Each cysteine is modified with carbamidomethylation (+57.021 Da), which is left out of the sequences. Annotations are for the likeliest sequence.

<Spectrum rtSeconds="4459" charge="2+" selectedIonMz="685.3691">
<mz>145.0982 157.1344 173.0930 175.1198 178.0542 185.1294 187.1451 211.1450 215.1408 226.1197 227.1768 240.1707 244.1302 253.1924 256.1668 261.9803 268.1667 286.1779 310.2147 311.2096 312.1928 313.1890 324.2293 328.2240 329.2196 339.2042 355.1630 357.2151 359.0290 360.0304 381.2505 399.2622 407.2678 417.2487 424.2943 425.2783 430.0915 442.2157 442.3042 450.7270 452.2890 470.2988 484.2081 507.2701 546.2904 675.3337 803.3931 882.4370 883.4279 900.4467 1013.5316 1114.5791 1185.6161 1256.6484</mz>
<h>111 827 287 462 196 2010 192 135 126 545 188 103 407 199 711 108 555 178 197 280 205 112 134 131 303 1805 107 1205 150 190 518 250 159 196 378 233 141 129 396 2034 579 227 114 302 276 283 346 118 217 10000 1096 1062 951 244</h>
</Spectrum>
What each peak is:
  145.0982 internal-AT-CO
  157.1344 a2
  173.0930 internal-AT
  175.1198 y1
  185.1294 b2
  187.1451 internal-TL-CO
  211.1450 internal-LP
  215.1408 internal-TL
  226.1197 internal-PQ
  244.1302 internal-AAT
  256.1668 b3
  268.1667 internal-ATL-H2O
  286.1779 internal-ATL
  312.1928 internal-TLP
  329.2196 a4
  339.2042 b4-H2O
  355.1630 internal-PQE
  357.2151 b4
  417.2487 y3
  442.2157 y7-NH3²⁺
  442.3042 a5
  450.7270 y7²⁺
  452.2890 b5-H2O
  470.2988 b5
  484.2081 internal-PQEE
  507.2701 y8²⁺
  546.2904 y4
  675.3337 y5
  803.3931 y6
  882.4370 y7-H2O
  883.4279 y7-NH3
  900.4467 y7
  1013.5316 y8
  1114.5791 y9
  1185.6161 y10
  1256.6484 y11
Proposed peptide: LAATLPQEELER
Certainty: confident
Other contenders: n/a
Chemical formula: C59H100N16O21 | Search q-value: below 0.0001

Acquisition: The protein sample was treated with trypsin for digestion. Note that the instrument was Q Exactive.